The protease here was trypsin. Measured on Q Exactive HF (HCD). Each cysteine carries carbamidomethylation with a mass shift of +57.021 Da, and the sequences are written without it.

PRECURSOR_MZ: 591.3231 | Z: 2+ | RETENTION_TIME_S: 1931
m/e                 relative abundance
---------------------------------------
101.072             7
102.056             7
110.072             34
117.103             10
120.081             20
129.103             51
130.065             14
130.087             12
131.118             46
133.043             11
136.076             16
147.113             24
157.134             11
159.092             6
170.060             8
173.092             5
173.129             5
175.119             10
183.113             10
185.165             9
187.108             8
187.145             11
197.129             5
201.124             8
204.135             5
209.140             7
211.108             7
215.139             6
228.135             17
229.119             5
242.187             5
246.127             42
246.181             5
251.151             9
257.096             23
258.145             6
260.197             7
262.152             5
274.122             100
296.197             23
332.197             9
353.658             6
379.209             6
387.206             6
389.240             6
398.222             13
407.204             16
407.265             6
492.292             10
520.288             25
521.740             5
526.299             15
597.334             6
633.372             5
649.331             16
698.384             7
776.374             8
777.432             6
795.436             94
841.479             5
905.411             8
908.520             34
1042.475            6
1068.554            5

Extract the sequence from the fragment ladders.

The precursor m/z of 591.3231 at charge 2+ translates to a neutral mass of 1180.632 Da.

Here is the y series, read from the C-terminus and starting from water plus a proton (19.018):
y1 147.113: +128.095 = K
y3 389.240: +242.127 = maybe E + L/I, or K + N; order not shown
y4 526.299: +137.059 = H
y5 597.334: +71.035 = A
y6 698.384: +101.050 = T
y7 795.436: +97.052 = P
y8 908.520: +113.084 = L/I
y9 1068.554: +160.034 = C(+57.02)
Beyond the last y ion, up to the whole peptide (MH+): 113.08 = L/I

From a start of one proton (1.007), the b ions read from the N-terminal end:
b2 274.122: +273.115 = maybe C(+57.02) + L/I, or S + W; order not shown
b3 387.206: +113.084 = L/I

Combined: LCLPTAH(242.127 Da)K. These steps give only the mass of each gap. L stands for leucine or isoleucine, which have the same mass.

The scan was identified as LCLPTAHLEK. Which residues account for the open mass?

LE weighs 242.127, for the gap of 242.127.
The peptide's calculated mass is 1180.627 Da.

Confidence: 0.99
Ion assignments: y1 +K = 147.113, y3 +LE = 389.240, y4 +H = 526.299, y5 +A = 597.334, y6 +T = 698.384, y7 +P = 795.436, y7++ = 398.222, y8 +L = 908.520, y9 +C = 1068.554, b2 +LC = 274.122, b3 +L = 387.206, y1-H2O = 129.103, y1-NH3 = 130.087, y2-H2O = 258.145, y7-H2O = 777.432, a2 = 246.127, int TA = 173.092, int HL = 251.151, int PTAH = 407.204, int PTAHL = 520.288, int PTAHLE = 649.331, Imm-E = 102.056, Imm-H = 110.072, Imm-C(cam) = 133.043